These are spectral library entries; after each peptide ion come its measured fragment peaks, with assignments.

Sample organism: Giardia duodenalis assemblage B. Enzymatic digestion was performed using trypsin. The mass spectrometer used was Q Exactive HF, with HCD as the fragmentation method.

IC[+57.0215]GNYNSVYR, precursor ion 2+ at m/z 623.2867
86.0971 100 immonium L/I
101.0714 13
102.0555 9
104.0533 21
110.0717 15
120.0809 6
129.1024 36
130.0865 13
131.1181 23
133.0433 11 immonium C(cam)
133.0611 8
136.0757 32 immonium Y
141.1022 6
147.1129 24
157.1335 8
173.1283 10
175.1188 28 y1
183.1129 8
197.1285 10
200.1393 40
215.1390 18
225.1235 6
228.1341 10
233.0917 9
244.0932 15
244.1302 7
246.1271 7 a2
251.1019 10
257.0950 10
272.1238 32
272.1721 7
274.1212 14 b2
279.0961 11
290.0808 8
302.3369 13
315.1299 10
332.1019 7 int(C[+57.0215]GN)
338.1834 8 y2
385.2087 6
408.1397 9
432.6864 9
443.2358 10
500.7106 6
524.2832 6 y4
558.2546 12
580.3149 10
606.2884 17
614.3012 7
638.3275 12 y5
724.3518 7
728.3667 11
730.3115 35
731.3317 6
801.3923 10 y6
802.3964 11 y6 isotope
812.4141 11
861.3499 29
864.3698 16
889.3800 10
915.4275 8 y7
972.4514 53 y8
974.4415 7
1017.4399 12
1132.4850 12 y9
Confidence: high

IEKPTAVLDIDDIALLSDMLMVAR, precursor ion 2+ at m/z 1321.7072
204.0863 24
205.4167 11
215.1386 13 a2
240.1334 25
243.1344 22 b2
246.1579 14 y2
259.1492 14
270.1442 30 int(PTA)
302.3145 68
302.3581 33
314.9386 11
341.2164 17
345.2266 15 y3
369.2124 43 int(PTAV)
497.3026 18
543.3762 13
597.3205 36 int(PTAVLD)
640.3677 27 b6
720.3865 34 y6
739.4377 53 b7
740.4545 13
852.5148 25 b8
922.4428 45 y8
940.4427 12
967.5351 31 b9
968.5508 16
1035.5269 36 y9
1045.5574 16
1080.6281 13 b10
1124.5715 14
1148.5988 32 y10
1200.6395 17 y22 2+
1219.6414 60 y11
1310.6995 17 b12
1332.7395 54 y12
1447.7352 43
1562.7740 69 y14
1675.8676 59 y15
1676.9050 18
1790.8867 48 y16
1860.9320 14
1903.9851 100 y17
1905.9465 16
2003.0280 39 y18
2004.0566 32
2164.9873 14
2272.1616 43 y21
2274.1016 15
Confidence: high

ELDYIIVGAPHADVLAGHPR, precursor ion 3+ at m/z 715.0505
159.0918 17
175.1190 30 y1
185.1646 15
197.1284 36
199.1801 16
211.1440 28
215.1390 63 a2
225.1234 25 b2-H2O
232.1109 13
233.1645 47
235.1201 29 int(PH)
242.1864 29
243.1332 24 b2
244.1657 17
249.1600 21 int(YI-CO)
261.1592 39
270.1808 29 int(IVG)
272.1721 27 y2
277.1539 16 int(YI)
279.0965 23 int(DY)
288.2028 60
302.3443 15
340.1497 43 b3-H2O
355.2718 19
358.1612 32 b3
392.1808 34 int(LDY)
466.2502 16 y4
475.2163 29
493.2295 16 a4
503.2120 28 b4-H2O
521.2220 20 b4
534.2874 15
536.7860 25 y10 2+
537.2911 26 y5
585.3119 100 y11 2+
616.3016 17 b5-H2O
649.3406 50 y13 2+
650.3698 24 y6
658.3708 15
660.2981 17
661.3553 16
698.8763 67 y14 2+
749.4431 23 y7
755.4164 75 y15 2+
811.9583 24 y16 2+
831.4274 15
832.4235 19
864.4623 40 y8
893.4708 14
926.4663 18
935.5004 60 y9
940.4207 16
960.4714 15
961.4620 27
1012.5229 26
1054.4989 14
1055.5109 31
1072.5709 19 y10
1073.5546 26
1074.5492 48
1168.5916 22
1169.6112 88 y11
1187.6344 68
1297.6682 23 y13
Confidence: high

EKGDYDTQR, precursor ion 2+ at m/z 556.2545
84.0451 2 immonium E-H2O
84.0815 20 immonium K-NH3
94.9259 2
101.0715 1 immonium Q
101.1077 1 immonium K
102.0553 3 a1
110.0719 7
112.0876 1 immonium R-NH3
129.0660 1
129.1024 100
130.0864 1
136.0758 5 immonium Y
139.0865 3
141.1024 2
147.1130 3
158.0926 2 y1-NH3
175.1192 13 y1
195.1131 3
214.1193 2
216.8922 3
216.9170 2
222.1240 14
223.1075 4
240.1343 46 b2-H2O
241.1178 2 b2-NH3
253.0935 1
258.1455 3 b2
279.1451 3
286.1508 2 y2-NH3
297.1551 4 b3-H2O
301.1525 1 int(KGD)
303.1767 4 y2
315.1660 3 b3
340.1989 1
366.1774 2
387.1980 1 y3-NH3
394.1729 2
404.2254 26 y3
412.1830 12 b4-H2O
430.1922 1 b4
432.7379 1
483.2216 3 y8-NH3 2+
491.7336 15 y8 2+
496.7249 2
501.2376 1 y4-H2O
502.2269 1 y4-NH3
504.2064 3
519.2528 16 y4
529.2374 2
530.2272 2
538.2433 5
547.2494 34 precursor-H2O 2+
575.2469 2 b5-H2O
665.2916 1 y5-NH3
682.3157 27 y5
690.2756 3 b6-H2O
727.4158 2
797.3437 8 y6
836.3472 1 y7-H2O
837.3414 2 y7-NH3
854.3640 63 y7
856.4033 2
Confidence: high

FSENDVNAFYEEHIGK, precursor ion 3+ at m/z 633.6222
133.0430 19
136.0757 100 immonium Y
143.1174 12
147.0761 15
147.1128 26 y1
158.0925 12
159.0761 19
159.0916 31
162.0912 13
173.1284 42
175.1194 28
187.1075 17 y2-NH3
187.1443 32
195.0758 12
199.1798 16
200.1393 19
201.1232 25
204.1344 22 y2
207.1127 35 a2
215.1383 13
226.0818 12
228.1342 14
230.1137 38
231.0973 15
235.1077 16 b2
241.0805 17
247.1107 16
248.1232 13
259.0922 32
274.1199 18
302.3192 20
317.2187 20 y3
387.2034 14
438.2427 18
454.2752 11 y4
480.2039 16
503.2907 13
515.3172 27
536.7421 11
583.3176 14 y5
602.3286 39
615.3544 12
616.3680 27
712.3694 20 y6
715.4019 16
749.4330 34
780.4059 13
791.4070 12
792.4080 14
820.4625 15
875.4248 26 y7
876.4144 14 y15 2+
907.4971 36
908.4993 50
922.4388 14
923.4632 19
952.4627 11
1007.5625 15
1022.5025 23 y8
1035.5269 13
1036.5513 19
1037.5272 13
1072.4773 14
1207.5789 20 y10
Confidence: high